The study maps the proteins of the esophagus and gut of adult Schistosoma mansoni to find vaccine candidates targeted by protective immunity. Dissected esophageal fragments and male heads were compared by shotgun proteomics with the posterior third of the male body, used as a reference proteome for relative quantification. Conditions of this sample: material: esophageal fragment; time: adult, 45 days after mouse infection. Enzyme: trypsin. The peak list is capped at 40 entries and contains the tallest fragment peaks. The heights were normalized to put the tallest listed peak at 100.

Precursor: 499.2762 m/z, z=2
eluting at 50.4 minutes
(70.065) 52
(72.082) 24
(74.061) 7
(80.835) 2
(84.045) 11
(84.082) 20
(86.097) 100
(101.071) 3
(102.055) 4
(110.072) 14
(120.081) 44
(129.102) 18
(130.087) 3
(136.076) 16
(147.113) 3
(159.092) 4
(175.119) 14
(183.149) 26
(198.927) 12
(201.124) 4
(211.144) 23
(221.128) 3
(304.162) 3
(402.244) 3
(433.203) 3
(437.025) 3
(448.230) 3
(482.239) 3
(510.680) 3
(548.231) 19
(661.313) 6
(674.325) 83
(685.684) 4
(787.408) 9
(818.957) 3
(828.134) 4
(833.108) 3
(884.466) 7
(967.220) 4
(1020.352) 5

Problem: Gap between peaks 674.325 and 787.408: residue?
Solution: The interval measures 113.083 and matches leucine or isoleucine (L/I), residue mass 113.084.

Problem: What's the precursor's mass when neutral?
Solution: (m/z − 1.00728) × 2 = 996.538 Da.

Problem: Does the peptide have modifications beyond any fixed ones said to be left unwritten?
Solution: No modifications to list.

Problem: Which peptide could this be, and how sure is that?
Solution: LPLPESWR
Est. probability: 0.98
Lower-ranked matches: -

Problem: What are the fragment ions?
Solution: 70.07 immonium P, 84.05 immonium E-18, 86.10 immonium L/I, 102.06 immonium E, 159.09 immonium W, 175.12 y1, 183.15 a2, 211.14 b2, 448.23 y3, 674.33 y5, 787.41 y6, 884.47 y7

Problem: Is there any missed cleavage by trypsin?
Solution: Zero missed sites.